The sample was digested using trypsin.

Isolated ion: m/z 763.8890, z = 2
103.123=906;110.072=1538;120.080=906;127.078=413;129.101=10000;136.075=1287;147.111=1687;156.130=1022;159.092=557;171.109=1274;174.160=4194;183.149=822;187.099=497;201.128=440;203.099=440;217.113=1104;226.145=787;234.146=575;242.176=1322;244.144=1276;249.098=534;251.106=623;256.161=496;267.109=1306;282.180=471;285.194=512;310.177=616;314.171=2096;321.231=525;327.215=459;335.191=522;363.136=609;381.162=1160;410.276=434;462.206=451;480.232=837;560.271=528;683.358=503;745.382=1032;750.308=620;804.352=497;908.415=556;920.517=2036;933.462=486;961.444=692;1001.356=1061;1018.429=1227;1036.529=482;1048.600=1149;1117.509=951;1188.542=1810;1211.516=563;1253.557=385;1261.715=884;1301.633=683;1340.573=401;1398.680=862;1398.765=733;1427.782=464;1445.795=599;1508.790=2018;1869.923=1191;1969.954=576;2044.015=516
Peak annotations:
- y1-H2O, 129.101
- imm(Y), 136.075
- y1, 147.111
- y2, 310.177
- b3-H2O, 321.231
- b4, 410.276
- y4, 560.271
- y6, 804.352
- y8, 1018.429
- b10-H2O, 1036.529
- y9, 1117.509
- y10, 1188.542
- y11, 1301.633
- y12, 1398.680
Proposed sequence: KPIAVVDEDSYYK 99%
Mods: none | Chemical formula: C70H107N15O23 | Calculated mass: 1525.7664 Da | Explained intensity: 33% | Bonds covered: 9 of 12 | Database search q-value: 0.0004 | Observed mass: 1525.763 Da | Peptide ends: one end was not made by the enzyme